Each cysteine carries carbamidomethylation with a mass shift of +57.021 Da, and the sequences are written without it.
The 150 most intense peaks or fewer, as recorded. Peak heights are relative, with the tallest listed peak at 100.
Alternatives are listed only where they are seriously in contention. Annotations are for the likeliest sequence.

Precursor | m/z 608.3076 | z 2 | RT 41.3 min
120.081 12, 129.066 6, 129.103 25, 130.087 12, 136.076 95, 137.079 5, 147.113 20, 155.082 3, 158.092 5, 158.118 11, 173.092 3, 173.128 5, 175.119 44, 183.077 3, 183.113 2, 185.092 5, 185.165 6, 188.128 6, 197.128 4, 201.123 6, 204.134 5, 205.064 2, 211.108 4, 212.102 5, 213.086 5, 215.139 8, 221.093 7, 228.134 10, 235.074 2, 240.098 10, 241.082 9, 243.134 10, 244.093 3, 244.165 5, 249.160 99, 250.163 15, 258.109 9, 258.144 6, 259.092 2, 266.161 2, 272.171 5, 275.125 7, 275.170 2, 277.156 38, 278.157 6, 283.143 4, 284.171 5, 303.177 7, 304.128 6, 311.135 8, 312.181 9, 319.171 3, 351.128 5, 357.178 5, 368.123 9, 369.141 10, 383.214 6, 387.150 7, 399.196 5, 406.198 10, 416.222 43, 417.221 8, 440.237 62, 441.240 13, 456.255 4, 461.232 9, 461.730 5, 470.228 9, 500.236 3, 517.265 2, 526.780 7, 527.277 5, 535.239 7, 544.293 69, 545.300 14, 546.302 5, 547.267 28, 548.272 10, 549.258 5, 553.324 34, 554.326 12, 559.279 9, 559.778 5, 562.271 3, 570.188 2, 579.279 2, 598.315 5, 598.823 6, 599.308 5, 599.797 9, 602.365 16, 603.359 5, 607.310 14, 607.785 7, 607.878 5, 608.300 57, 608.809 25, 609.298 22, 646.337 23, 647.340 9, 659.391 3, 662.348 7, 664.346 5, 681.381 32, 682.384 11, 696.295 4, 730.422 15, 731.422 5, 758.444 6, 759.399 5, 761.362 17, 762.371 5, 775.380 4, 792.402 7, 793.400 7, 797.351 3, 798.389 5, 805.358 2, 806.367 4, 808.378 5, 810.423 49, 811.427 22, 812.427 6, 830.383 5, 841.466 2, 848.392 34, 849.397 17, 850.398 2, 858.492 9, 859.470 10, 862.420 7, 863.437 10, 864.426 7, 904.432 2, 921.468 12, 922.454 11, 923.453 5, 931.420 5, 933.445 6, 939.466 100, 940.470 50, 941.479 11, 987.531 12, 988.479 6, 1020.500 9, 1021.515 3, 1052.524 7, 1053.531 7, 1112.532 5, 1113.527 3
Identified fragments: internal GA (129.07), imm(Y) (136.08), imm(Y) M+1 (137.08), y(1)-NH3 (158.09), y(1) (175.12), internal LE-CO (215.14), internal EQ-H2O (240.10), internal EE-H2O (241.08), internal LE (243.13), a(2) (249.16), a(2) M+1 (250.16), internal EQ (258.11), internal EE (259.09), b(2) (277.16), b(2) M+1 (278.16), y(2) (312.18), internal EEQ-H2O (369.14), y(3) (383.21), internal EEQ (387.15), b(3) (406.20), y(4) (440.24), y(4) M+1 (441.24), y(8)-H2O++ (461.23), y(8)-H2O++ M+1 (461.73), internal LEEQ (500.24), y(9)++ (526.78), y(9)++ M+1 (527.28), b(4) (535.24), y(5) (553.32), y(5) M+1 (554.33), precursor-H2O++ (599.31), precursor-NH3++ (599.80), y(6) (681.38), y(6) M+1 (682.38), y(7) (810.42), y(7) M+1 (811.43), y(7) M+2 (812.43), y(8) (939.47), y(8) M+1 (940.47), y(8) M+2 (941.48)
First choice: YLEEQIGAHR 99%
Mods: none; Calculated monoisotopic mass: 1214.6044 Da; Precursor error: -3.1 ppm; Backbone bonds with an ion: 9 of 9; Taxon: Homo sapiens; Precursor neutral mass: 1214.601 Da; Stretches of unproven order: none

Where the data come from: Sample organism: Homo sapiens. The sample: run type: fraction series; strain: HEK293; material: cells; dose: 250 µg peptide; fraction: 04. Proteins were digested with trypsin. Fragmentation technique: HCD.